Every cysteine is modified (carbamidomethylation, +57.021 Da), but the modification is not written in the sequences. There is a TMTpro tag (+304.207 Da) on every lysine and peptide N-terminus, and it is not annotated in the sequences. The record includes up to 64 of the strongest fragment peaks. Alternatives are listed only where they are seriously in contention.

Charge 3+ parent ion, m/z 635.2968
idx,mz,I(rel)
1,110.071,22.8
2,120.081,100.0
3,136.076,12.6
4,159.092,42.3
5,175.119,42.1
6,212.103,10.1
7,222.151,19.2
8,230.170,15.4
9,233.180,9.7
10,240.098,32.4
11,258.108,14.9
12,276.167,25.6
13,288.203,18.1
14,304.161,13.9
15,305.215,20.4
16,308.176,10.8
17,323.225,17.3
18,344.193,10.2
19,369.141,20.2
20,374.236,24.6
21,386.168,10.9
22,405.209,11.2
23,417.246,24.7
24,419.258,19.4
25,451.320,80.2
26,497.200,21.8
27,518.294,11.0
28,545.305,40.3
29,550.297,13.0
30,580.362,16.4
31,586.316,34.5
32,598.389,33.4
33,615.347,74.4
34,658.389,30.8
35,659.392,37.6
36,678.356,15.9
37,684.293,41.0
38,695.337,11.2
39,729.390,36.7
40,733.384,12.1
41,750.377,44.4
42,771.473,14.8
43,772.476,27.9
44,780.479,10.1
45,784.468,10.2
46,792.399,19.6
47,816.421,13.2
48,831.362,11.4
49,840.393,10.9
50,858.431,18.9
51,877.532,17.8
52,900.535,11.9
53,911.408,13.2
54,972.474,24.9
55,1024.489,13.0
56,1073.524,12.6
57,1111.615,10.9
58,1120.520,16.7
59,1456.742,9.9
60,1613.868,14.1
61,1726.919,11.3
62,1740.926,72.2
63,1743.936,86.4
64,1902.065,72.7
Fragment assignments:
* 175.119 = y1 +R
* 276.167 = y2 +T
* 405.209 = y3 +E
* 518.294 = y4 +L
* 615.347 = y5 +P
* 308.176 = y5^2+
* 729.390 = y6 +N
* 858.431 = y7 +E
* 972.474 = y8 +N
* 1073.524 = y9 +T
* 684.293 = b3 +S[Phospho]PD
* 831.362 = b4 +F
* 586.316 = b3-H3PO4
* 733.384 = b4-H3PO4
* 120.081 = imm F
* 305.215 = tag ion
Call: S[Phospho]PDFTNENPLETR
Confidence: very strong, 98%
Alternatives: nothing close
Modifications: phosphorylation on S1; Formula: C72[13C]7H124N19[15N]2O31P; Calculated monoisotopic mass: 1902.8685 Da; Explained intensity: 30%; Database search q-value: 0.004

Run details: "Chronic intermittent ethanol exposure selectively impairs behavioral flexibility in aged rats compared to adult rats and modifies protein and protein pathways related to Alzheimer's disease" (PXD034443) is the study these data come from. Species of origin: Rattus norvegicus. Sample details: material: hippocampus; time: aged (70 weeks old at start); tmt mix: ethanol gavage and water gavage rats; fraction: 4. The digesting enzyme was trypsin. The mass spectrometer used for acquisition was Q Exactive HF.